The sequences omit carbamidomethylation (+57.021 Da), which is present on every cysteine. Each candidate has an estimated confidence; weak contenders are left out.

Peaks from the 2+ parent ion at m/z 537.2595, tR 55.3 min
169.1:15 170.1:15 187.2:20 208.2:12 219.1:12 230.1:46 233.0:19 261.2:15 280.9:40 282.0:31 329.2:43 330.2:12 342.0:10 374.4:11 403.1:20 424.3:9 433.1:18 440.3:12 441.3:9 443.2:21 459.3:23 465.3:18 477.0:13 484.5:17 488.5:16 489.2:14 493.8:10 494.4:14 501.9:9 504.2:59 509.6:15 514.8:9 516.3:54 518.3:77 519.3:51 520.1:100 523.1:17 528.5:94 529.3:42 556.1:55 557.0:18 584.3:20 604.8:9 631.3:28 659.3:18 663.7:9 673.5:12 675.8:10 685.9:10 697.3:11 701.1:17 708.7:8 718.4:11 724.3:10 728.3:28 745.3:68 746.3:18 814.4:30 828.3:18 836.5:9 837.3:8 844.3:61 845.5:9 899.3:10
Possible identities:
* (carb)-WVNLDNNR 0.90
Monoisotopic mass: 1072.5050 Da
Error: -0.5 ppm
Share of listed intensity explained: 36%
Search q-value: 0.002
Protein match: Prolargin (Prelp, Q9JK53)
Position in protein: 126-133
Measured neutral mass: 1072.504 Da
Order not shown by the fragments: none
Fragment annotation: 403.1 (y(3)); 518.3 (y(4)); 631.3 (y(5)); 745.3 (y(6)); 844.3 (y(7)); 230.1 (b(1)); 329.2 (b(2)); 443.2 (b(3)); 556.1 (b(4)); 899.3 (b(7)); 528.5 (precursor-H2O(2+)); 557.0 (b(4) iso1); 746.3 (y(6) iso1)

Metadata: Derived from Mus musculus. Experimental condition: treatment: pulsed SILAC heavy lysine diet. The protease used was trypsin. The peptide ions were fragmented by CID. Fragment m/z values are accurate only to about 0.5.